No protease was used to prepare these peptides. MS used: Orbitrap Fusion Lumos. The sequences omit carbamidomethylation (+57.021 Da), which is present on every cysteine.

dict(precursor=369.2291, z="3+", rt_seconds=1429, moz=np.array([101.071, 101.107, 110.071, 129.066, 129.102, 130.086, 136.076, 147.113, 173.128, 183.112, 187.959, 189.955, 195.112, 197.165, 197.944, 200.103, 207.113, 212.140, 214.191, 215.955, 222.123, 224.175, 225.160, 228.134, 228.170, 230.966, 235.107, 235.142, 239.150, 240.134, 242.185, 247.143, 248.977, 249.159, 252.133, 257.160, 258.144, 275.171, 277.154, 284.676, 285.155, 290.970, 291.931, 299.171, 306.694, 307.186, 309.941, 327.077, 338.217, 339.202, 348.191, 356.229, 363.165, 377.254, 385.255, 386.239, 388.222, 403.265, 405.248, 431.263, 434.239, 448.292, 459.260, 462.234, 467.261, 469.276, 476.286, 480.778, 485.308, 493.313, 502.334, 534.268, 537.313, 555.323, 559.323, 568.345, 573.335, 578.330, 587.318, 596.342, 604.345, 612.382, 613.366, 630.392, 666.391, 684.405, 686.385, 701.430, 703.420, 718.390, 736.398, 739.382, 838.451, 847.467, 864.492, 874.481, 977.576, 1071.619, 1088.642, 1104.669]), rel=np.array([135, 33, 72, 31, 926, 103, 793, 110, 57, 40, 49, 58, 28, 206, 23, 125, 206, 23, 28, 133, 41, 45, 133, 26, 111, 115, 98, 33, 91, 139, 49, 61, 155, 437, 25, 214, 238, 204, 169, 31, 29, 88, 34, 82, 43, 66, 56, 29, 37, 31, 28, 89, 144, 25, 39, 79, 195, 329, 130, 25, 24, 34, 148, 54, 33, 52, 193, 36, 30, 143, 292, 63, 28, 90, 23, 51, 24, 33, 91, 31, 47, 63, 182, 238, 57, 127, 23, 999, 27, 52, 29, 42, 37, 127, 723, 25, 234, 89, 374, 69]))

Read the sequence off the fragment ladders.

With m/z 369.2291 and charge 3+, the precursor has a neutral mass of 1104.665 Da.

y fragments, read from the C-terminus, starting with one water and one proton (19.018):
y1 147.113: +128.095 = K
y2 275.171: +128.058 = Q
y3 403.265: +128.094 = K
y4 502.334: +99.069 = V
y5 630.392: +128.058 = Q
y6 701.430: +71.038 = A
y7 864.492: +163.062 = Y
y8 977.576: +113.084 = L/I
Between the last y ion and the whole peptide (MH+): 128.10 = K

Reading from the N-terminal end, the b series starts at a proton (1.007):
b2 242.185: +241.178 = a gap (could be K + L/I, in either order)
b3 405.248: +163.063 = Y
b4 476.286: +71.038 = A
b5 604.345: +128.059 = Q

KLYAQVKQK is the matched peptide, and its calculated mass is 1104.666 Da. Caveat: nothing in these steps tells L from I.

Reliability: firm
Matched peaks:
- y1, 147.113
- y2, 275.171
- y3, 403.265
- y4, 502.334
- y5, 630.392
- y6, 701.430
- y7, 864.492
- y8, 977.576
- b2, 242.185
- b3, 405.248
- b4, 476.286
- b5, 604.345
- y1-H2O, 129.102
- y1-NH3, 130.086
- y2-H2O, 257.160
- y2-NH3, 258.144
- y3-H2O, 385.255
- y3-NH3, 386.239
- y4-NH3, 485.308
- y5-NH3, 613.366
- y5-NH3++, 307.186
- y6-NH3, 684.405
- y7-NH3, 847.467
- y8-NH3++, 480.778
- b2-H2O, 224.175
- b2-NH3, 225.160
- b3-NH3, 388.222
- b4-NH3, 459.260
- b5-NH3, 587.318
- b6-NH3, 686.385
- a1, 101.107
- a2, 214.191
- a3, 377.254
- a4, 448.292
- int(AQ), 200.103
- int(YA-CO), 207.113
- int(QV), 228.134
- int(VK), 228.170
- int(YA), 235.107
- int(LY-CO), 249.159
- int(LY), 277.154
- int(AQV), 299.171
- int(LYA), 348.191
- int(QVK), 356.229
- int(YAQ), 363.165
- int(YAQV), 462.234
- imm(Q), 101.071
- imm(Y), 136.076